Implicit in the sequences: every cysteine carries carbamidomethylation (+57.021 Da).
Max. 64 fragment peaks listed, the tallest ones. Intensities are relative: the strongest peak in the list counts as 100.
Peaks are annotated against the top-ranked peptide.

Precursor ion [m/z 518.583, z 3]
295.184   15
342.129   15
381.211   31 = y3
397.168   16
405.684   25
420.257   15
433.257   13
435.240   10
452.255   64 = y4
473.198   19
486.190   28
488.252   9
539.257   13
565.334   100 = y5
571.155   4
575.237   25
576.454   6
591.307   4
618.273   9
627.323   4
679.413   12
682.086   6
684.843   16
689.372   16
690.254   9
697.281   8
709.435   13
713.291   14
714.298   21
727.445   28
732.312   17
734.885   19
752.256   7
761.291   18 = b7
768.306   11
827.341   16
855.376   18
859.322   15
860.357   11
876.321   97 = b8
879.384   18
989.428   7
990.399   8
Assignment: DADKSEDDIIASFK
Est. probability: 0.90
Formula: C66H104N16O27; Monoisotopic mass: 1552.7257 Da; Intensity explained: 37%; Protein: Penicillin-binding protein 1A (mrcA, Q8KRN9); Position in protein: 379-392

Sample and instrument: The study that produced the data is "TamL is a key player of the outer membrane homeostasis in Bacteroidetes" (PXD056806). The biological material was derived from Flavobacterium johnsoniae. Experimental condition: medium: CYE medium. Digestion protease: trypsin. The instrument in this experiment was timsTOF Pro.